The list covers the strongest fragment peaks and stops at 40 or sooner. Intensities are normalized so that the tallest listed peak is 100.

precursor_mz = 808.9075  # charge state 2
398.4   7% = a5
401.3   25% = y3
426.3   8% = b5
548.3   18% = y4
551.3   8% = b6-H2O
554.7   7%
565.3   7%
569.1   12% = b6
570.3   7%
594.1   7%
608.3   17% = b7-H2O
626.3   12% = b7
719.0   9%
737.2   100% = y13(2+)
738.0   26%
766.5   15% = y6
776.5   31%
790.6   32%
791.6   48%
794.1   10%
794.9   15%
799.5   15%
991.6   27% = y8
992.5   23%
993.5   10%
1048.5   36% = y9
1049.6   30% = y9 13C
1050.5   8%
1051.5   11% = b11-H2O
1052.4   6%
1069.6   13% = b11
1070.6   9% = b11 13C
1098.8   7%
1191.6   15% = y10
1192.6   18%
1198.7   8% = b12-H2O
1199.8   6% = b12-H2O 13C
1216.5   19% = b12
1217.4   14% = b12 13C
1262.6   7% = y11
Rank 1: GSPLAE(me)GPQAFFPER
How sure: 90%
Next best: none
Matched intensity: 59%
Cleavages seen: 8 of 14
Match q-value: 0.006
From protein: RelA-associated inhibitor (PPP1R13L, Q8WUF5)

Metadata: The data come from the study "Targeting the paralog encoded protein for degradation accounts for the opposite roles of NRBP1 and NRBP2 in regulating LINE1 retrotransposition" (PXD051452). The sample was prepared from Homo sapiens. The sample: strain: MCF-7; material: cells; extract: immunoprecipitate, in-gel trypsin digest. Digestion was done with trypsin. Expect fragment mass errors of up to 0.5 m/z.